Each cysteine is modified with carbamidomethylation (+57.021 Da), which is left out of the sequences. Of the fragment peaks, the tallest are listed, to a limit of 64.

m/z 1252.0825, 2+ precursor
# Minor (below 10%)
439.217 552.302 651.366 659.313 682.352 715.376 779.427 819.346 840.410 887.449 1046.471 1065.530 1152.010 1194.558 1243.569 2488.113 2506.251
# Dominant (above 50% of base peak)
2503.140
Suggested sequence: SLNSAWCNLFDETDAQVLEYK (fairly high)
Mods: only the fixed ones | Monoisotopic mass: 2502.1373 Da | Error: +5.2 ppm | Explained intensity: 89% | Bond coverage: 8 of 20 | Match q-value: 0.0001 | Observed mass: 2502.150 Da | Residues the ladder does not order: S1-L2, N3-W6, N8-L9, F10-A15, E19-K21
Fragment ions: y(3) = 439.217, y(4) = 552.302, y(5) = 651.366, b(6) = 659.313, y(6) = 779.427, b(7) = 819.346, b(9) = 1046.471, y(19)^2+ = 1152.010, prec-NH3^2+ = 1243.569, prec = 2503.140

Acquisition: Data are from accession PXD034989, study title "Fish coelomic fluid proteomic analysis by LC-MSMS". Peptides were produced with trypsin as the protease. Recorded on timsTOF Pro.